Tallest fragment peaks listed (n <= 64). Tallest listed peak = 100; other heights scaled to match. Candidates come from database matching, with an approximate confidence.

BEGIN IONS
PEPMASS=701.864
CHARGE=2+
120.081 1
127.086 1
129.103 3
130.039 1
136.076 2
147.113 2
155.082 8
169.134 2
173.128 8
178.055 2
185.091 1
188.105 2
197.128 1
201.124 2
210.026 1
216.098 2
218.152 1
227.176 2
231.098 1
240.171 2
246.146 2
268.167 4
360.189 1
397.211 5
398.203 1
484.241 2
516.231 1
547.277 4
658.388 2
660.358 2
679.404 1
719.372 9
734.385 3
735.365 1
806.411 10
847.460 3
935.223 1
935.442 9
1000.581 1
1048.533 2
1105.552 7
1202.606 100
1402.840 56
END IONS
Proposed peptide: SIPGIESPFEQAK (confidence 99%)
Formula: C63H99N15O21
Calculated mass: 1401.7140 Da
Explained intensity: 64%
Backbone bonds with an ion: 8 of 12
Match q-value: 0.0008
From protein: X-ray repair cross-complementing protein 5 (XRCC5, P13010)
Residues: 23-35
Protein's organism: Homo sapiens
Precursor neutral mass: 1401.713 Da
Termini: one end was not made by the enzyme
Residues whose order the peaks leave open: S1-I2, P8-Q11
Identified fragments:
y11: 1202.61
y7: 806.41
y8: 935.44
y6: 719.37
a2: 173.13
internal PG: 155.08
y10: 1105.55
internal PGIE: 397.21
internal IPG: 268.17
y1-H2O: 129.10
internal PGIES: 484.24
b2: 201.12
y9: 1048.53
y1: 147.11
internal SP: 185.09
F immonium: 120.08
internal PG-CO: 127.09
y2: 218.15
y6++: 360.19

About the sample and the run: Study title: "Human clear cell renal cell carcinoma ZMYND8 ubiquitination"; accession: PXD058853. The material is from Homo sapiens. Sample details: strain: HEK293T; material: cell lysate immunoprecipitate; genotype: overexpression of tagged ZMYND8, ubiquitin and SPOP. Proteins were digested with trypsin. For these measurements the instrument was LTQ Orbitrap Elite. Note that fragments of known charge are reported as if singly charged.